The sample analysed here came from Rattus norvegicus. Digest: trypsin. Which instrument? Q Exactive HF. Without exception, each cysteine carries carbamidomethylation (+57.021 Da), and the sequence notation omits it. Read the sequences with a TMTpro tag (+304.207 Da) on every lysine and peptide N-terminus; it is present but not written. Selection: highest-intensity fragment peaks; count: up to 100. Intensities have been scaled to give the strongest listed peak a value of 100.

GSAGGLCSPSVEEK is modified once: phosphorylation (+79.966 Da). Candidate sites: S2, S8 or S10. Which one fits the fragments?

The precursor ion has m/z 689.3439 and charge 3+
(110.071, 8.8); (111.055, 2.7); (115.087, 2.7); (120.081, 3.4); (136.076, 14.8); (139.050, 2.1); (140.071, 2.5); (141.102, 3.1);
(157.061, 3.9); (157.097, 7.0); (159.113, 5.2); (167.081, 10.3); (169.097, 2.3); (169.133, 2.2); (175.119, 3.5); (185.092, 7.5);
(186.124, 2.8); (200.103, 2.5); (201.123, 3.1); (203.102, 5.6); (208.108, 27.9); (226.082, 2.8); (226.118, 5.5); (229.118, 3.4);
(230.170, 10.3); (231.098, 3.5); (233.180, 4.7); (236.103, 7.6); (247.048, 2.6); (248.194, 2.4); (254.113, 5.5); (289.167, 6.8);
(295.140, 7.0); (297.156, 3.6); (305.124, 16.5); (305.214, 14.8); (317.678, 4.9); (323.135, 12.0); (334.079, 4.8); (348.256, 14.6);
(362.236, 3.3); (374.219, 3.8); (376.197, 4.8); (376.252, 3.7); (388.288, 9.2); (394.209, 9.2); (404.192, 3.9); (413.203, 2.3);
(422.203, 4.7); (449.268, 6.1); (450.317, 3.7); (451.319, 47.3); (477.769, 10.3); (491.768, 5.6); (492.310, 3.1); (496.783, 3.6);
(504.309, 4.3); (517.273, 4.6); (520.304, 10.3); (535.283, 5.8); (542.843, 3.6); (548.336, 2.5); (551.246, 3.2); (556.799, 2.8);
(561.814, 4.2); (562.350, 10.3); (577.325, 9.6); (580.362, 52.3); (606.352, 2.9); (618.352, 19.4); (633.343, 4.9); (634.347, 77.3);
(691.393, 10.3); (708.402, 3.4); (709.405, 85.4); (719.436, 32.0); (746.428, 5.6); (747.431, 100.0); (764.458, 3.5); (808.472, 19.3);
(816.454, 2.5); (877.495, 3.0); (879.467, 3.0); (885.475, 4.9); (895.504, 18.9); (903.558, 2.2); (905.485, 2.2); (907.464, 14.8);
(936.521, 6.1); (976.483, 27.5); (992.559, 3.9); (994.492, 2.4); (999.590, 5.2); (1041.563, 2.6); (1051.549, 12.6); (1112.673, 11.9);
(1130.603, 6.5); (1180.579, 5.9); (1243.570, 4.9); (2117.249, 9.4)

Position of the modification: S8. Written out: GSAGGLCS(+79.97)PSVEEK. Judged by y6^2 at 496.783, y5 at 895.504 and y6 at 992.559, the fit is to S8 and not to S10. For b5 at 634.347, b6 at 747.431 and b7 at 907.464, S8 gives a match and placement on S2 gives none.

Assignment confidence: almost certain
Peaks accounted for: 747.431 [b6] | 709.405 [y3] | 634.347 [b5] | 580.362 [y2] | 451.319 [y1] | 719.436 [a6] | 976.483 [b8-H3PO4] | 808.472 [y4] | 895.504 [y5] | 907.464 [b7] | 305.214 [cleaved tag] | 691.393 [y3-H2O] | 562.350 [y2-H2O] | 520.304 [b3] | 167.081 [internal-PS-H2O] | 577.325 [b4] | 185.092 [internal-PS] | 157.097 [internal-PS-CO] | 449.268 [b2] | 992.559 [y6] | 496.783 [y6^2] | 229.118 [internal-VE] | 362.236 [b1] | 201.123 [internal-VE-CO] | 492.310 [a3] | 879.467 [a7] | 877.495 [y5-H2O] | 606.352 [a5] | 413.203 [internal-PSVE]